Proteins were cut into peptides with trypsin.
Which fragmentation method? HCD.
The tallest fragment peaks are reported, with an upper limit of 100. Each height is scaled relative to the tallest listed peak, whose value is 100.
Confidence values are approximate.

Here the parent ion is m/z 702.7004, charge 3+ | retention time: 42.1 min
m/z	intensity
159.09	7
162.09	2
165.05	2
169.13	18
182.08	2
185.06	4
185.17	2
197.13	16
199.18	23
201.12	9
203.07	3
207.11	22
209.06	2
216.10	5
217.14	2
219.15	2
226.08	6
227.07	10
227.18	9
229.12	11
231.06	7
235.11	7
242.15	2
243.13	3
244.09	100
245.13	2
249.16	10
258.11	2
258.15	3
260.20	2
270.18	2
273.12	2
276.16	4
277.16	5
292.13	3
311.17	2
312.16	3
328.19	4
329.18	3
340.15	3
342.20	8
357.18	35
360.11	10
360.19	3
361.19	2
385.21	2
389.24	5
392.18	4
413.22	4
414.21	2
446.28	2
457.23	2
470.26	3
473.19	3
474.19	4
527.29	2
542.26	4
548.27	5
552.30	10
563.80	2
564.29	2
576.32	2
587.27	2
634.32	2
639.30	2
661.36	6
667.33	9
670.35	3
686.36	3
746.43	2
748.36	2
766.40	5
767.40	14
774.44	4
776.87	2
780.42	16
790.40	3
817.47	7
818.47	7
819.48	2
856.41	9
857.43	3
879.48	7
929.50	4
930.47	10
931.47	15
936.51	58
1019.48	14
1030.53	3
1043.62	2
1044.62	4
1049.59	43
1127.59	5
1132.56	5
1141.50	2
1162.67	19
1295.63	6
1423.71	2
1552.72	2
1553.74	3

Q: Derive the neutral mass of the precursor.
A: It is 2105.079 Da, since (m/z − 1.00728) × 3 gives that value.

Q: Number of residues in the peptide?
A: Number of residues: 17.

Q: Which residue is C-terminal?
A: K = lysine.

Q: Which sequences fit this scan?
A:
1. LLDLVEQYIYSNIEHEK	0.99

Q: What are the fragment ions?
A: 199.18 = a2, 207.11 = y3^2, 227.18 = b2, 258.15 = y2-H2O, 276.16 = y2, 342.20 = b3, 413.22 = y3, 542.26 = y4, 776.87 = y12^2, 856.41 = y7, 1019.48 = y8, 1132.56 = y9, 1295.63 = y10, 1423.71 = y11, 1552.72 = y12
Probably co-isolated: DQILGVLDYLEK, 2+, precursor 703.39. Ions: 244.09 = b2, 357.18 = b3, 389.24 = y3, 470.26 = b4, 527.29 = b5, 552.30 = y4, 667.33 = y5, 780.42 = y6, 879.48 = y7, 936.51 = y8, 1049.59 = y9, 1162.67 = y10